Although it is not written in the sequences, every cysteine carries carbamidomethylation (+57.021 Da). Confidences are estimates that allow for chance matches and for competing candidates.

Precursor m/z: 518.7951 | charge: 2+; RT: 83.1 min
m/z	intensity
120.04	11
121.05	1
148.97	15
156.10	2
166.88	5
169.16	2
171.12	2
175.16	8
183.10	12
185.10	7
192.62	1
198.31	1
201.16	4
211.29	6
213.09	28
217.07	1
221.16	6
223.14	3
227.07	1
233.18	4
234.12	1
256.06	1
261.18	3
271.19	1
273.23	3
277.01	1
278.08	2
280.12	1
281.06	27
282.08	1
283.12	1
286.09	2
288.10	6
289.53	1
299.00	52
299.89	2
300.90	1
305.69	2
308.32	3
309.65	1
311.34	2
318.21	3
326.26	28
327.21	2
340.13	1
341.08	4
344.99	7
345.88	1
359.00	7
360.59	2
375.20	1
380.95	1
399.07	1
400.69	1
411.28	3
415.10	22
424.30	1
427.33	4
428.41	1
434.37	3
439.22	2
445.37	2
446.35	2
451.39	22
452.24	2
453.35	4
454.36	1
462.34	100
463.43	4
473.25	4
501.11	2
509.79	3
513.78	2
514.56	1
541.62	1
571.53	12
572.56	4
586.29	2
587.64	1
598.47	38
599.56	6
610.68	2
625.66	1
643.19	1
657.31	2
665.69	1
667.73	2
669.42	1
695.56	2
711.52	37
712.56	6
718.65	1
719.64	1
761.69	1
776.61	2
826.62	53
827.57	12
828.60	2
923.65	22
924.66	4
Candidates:
1. LPDLFYLR | very strong, 99%
Mods: none; Formula: C51H77N11O12; Theoretical neutral mass: 1035.5753 Da; Bonds covered: 6 of 7; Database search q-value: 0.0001; Stretches of unproven order: Y6-L7
Ion assignments: y7²⁺ at 462.34, y6 at 826.62, y4 at 598.47, y5 at 711.52, b3 at 326.26, y7 at 923.65, y3 at 451.39, y6+i at 827.57, immonium F at 120.04, y1 at 175.16, y5+i at 712.56, b2 at 211.29, y4+i at 599.56, y7+i at 924.66, y3-NH3 at 434.37, b3-H2O at 308.32, b4 at 439.22, b5 at 586.29, y3+i at 452.24

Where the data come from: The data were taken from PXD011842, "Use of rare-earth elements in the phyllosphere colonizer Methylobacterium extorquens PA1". Sampled organism(s): Methylorubrum extorquens PA1. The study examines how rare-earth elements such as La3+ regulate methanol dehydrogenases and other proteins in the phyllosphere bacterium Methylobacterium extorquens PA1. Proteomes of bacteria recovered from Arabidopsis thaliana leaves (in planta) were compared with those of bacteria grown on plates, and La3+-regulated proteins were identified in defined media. Recorded for this sample: strain: PA1; material: bacterial cells. Peptides were produced with trypsin as the protease. The peptide ions were fragmented by HCD; the mass spectrometer was Orbitrap Fusion. Fragments were measured at unit resolution, so match them within 0.5 m/z.